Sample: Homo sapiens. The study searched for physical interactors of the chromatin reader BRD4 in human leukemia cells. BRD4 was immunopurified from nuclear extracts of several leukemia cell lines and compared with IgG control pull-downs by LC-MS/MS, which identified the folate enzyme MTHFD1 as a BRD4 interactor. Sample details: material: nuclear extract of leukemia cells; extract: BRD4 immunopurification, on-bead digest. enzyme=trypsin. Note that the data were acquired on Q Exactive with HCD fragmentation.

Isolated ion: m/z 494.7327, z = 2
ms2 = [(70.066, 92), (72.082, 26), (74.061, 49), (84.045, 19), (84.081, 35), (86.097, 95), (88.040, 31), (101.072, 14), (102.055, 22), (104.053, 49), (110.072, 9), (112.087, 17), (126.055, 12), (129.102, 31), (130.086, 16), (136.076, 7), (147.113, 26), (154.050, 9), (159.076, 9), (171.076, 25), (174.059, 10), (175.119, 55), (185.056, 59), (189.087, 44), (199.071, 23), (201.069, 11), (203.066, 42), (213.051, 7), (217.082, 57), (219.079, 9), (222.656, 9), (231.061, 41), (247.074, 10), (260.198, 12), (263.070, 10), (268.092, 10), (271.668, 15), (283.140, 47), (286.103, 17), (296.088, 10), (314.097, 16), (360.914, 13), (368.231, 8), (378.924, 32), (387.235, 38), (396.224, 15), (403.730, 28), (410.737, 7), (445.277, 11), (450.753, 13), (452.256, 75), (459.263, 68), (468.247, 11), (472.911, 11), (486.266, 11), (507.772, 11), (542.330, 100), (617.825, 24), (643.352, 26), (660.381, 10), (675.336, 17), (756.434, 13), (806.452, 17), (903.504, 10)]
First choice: DDTDPGQLK, 99%
PTMs: none | Molecular formula: C40H65N11O18 | Mass error: -0.1 ppm | Bonds covered: 5 of 8 | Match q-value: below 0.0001 | Measured neutral mass: 987.451 Da | Order not fixed by the main ion series: T3-D4, G6-Q7
Peak labels: 147.11 [y1], 260.20 [y2], 445.28 [y4], 542.33 [y5], 271.67 [y5^2], 231.06 [b2], 129.10 [y1-H2O], 130.09 [y1-NH3], 213.05 [b2-H2O], 314.10 [b3-H2O], 88.04 [a1], 203.07 [a2], 283.14 [internal-PGQ], 396.22 [internal-PGQL], 70.07 [immonium P], 74.06 [immonium T], 84.05 [immonium Q-NH3], 84.08 [immonium K-NH3], 86.10 [immonium L/I], 101.07 [immonium Q]